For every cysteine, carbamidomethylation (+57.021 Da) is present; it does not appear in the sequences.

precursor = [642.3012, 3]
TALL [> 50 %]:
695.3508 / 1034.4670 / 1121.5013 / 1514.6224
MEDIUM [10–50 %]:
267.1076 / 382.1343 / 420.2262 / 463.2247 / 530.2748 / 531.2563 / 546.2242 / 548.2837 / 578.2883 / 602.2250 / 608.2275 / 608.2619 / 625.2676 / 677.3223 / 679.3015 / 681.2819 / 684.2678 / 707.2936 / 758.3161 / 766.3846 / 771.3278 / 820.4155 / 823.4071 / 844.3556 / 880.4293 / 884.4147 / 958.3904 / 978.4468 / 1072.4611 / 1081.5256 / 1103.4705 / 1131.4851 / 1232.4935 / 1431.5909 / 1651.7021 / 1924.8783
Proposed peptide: HEDPEVHVECQATFVK - very strong
Elemental formula: C83H125N23O28S; Calculated monoisotopic mass: 1923.8785 Da; Matched intensity: 34%; Bond coverage: 8 of 15; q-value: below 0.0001; Stretches of unproven order: H1-E2, P4-E5, V8-E9, Q11-A12, T13-K16
Annotated peaks: 267.11 (b2), 382.13 (b3), 463.22 (PEVH internal), 608.23 (b5), 679.30 (a6), 707.29 (b6), 758.32 (b13-NH3(2+)), 844.36 (b7), 1072.46 (b9), 1081.53 (y9), 1232.49 (b10), 1431.59 (b12), 1514.62 (b13-H2O), 1924.88 (parent)

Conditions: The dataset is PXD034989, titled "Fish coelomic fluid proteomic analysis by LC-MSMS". Protease used: trypsin. These spectra were measured on timsTOF Pro.